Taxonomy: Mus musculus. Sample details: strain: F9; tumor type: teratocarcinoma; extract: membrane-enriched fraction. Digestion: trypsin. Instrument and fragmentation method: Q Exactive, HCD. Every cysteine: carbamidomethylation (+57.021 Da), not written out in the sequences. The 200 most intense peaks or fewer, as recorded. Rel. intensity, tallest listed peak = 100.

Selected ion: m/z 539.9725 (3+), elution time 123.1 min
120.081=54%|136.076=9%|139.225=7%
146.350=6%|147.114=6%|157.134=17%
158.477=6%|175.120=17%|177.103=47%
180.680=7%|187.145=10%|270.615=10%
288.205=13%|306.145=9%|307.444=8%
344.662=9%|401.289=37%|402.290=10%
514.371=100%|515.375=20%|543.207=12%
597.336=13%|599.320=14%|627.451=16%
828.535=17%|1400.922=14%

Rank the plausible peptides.
GFTLNDAANSLLIIR (0.99)

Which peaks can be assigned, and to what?
120.081 imm F
175.120 y1
177.103 a2
288.205 y2
306.145 b3
401.289 y3
402.290 y3 13C
514.371 y4
515.375 y4 13C
627.451 y5
828.535 y7

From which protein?
Leucine-rich PPR motif-containing protein, mitochondrial (Lrpprc, Q6PB66), residues 1098 to 1112.